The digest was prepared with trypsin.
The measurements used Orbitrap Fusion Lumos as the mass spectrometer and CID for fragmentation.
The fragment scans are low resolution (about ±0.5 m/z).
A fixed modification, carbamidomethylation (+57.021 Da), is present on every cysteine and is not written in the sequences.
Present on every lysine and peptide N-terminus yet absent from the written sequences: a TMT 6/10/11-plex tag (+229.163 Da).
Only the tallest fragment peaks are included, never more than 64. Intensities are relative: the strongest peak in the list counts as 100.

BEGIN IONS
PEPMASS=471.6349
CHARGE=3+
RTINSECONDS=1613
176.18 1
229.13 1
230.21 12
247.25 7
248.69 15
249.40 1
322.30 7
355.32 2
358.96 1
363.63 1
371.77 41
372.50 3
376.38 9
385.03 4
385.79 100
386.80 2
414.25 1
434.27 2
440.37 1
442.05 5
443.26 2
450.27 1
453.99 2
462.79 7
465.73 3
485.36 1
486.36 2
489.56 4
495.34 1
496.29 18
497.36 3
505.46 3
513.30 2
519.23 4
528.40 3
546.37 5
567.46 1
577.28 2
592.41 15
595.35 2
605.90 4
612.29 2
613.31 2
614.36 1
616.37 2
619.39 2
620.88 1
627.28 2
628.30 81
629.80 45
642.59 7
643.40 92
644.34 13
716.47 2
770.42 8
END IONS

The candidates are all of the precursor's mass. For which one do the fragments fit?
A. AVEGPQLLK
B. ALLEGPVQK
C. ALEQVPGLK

C = ALEQVPGLK.

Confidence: 0.99
Peak identities: 322.30 (y4++), 371.77 (y5++), 376.38 (y1), 385.79 (b5++), 434.27 (b6++), 462.79 (b7++), 519.23 (b8++), 528.40 (y3-H2O), 546.37 (y3), 643.40 (y4), 644.34 (y4 isotope), 770.42 (b5)